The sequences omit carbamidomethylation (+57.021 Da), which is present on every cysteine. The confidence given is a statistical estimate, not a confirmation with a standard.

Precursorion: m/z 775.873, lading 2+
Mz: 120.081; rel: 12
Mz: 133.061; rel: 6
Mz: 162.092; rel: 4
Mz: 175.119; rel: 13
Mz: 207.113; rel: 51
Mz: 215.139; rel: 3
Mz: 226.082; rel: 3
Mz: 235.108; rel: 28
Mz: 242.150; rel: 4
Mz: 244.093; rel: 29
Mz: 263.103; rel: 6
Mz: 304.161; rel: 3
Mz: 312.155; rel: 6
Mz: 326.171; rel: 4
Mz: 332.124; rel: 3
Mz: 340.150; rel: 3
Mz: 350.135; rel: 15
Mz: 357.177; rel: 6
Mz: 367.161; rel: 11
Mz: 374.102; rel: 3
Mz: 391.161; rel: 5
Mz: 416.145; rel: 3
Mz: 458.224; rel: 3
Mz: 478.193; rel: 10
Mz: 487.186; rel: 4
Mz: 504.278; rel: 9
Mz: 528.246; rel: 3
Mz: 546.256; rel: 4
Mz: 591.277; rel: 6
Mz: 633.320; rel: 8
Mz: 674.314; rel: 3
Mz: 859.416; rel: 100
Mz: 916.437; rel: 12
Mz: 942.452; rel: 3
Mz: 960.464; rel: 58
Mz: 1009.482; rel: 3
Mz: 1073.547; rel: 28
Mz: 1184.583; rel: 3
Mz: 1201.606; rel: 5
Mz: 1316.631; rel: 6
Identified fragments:
* 120.081 = imm F
* 175.119 = y1
* 207.113 = a2
* 215.139 = internal LT
* 235.108 = b2
* 242.150 = internal QL
* 244.093 = internal DQ
* 263.103 = internal FD
* 304.161 = y2
* 332.124 = b3-H2O
* 350.135 = b3
* 357.177 = internal DQL
* 391.161 = internal FDQ
* 458.224 = internal DQLT
* 478.193 = b4
* 504.278 = y4
* 591.277 = b5
* 633.320 = y5
* 674.314 = b6-H2O
* 859.416 = y7
* 942.452 = y8-H2O
* 960.464 = y8
* 1073.547 = y9
* 1184.583 = y10-NH3
* 1201.606 = y10
* 1316.631 = y11
Call: SFDQLTPEESIER
ID confidence: 0.99
Formula: C66H103N17O26; Calculated mass: 1549.7260 Da; Intensity explained: 86%; Cleavages seen: 9 of 12; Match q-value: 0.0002; Order taken from the database: S1-F2, P7-E8, S10-I11

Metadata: Proteins were subjected to digestion with trypsin. The data come from Q Exactive.